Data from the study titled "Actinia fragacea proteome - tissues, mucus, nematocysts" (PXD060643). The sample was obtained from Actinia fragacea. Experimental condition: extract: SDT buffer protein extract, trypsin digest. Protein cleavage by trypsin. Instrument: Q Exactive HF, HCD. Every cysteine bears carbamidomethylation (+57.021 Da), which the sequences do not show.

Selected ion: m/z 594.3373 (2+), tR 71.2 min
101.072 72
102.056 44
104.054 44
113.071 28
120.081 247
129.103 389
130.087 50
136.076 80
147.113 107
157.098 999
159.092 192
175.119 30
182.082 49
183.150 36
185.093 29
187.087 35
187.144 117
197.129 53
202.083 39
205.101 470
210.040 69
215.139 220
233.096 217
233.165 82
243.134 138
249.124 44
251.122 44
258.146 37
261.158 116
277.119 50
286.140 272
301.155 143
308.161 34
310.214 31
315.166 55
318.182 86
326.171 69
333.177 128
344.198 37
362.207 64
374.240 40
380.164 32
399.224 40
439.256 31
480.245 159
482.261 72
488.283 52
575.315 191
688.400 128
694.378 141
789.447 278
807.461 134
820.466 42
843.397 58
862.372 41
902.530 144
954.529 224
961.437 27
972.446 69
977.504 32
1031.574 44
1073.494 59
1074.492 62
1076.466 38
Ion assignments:
ion	m/z
imm E	102.06
a1	129.10
y1-NH3	130.09
y1	147.11
b1	157.10
int(IT-CO)	187.14
int(IT-H2O)	197.13
int(SN)	202.08
int(IT)	215.14
int(EI)	243.13
a2	258.15
y2	261.16
b2	286.14
int(ISN)	315.17
y3	374.24
b3	399.22
b4-H2O	482.26
y4	488.28
y5	575.32
y6	688.40
y7	789.45
y8	902.53
y9	1031.57
Possible sequences: {"(+43.01)-LEITISNLNK": 0.90}
Modified residues: carbamylation on the N-terminus; Elemental formula: C51H90N14O18; Backbone bonds with an ion: 9 of 9; From protein: Major antigen-like (LOC116302485, A0A6P8ILG1); Order taken from the database: none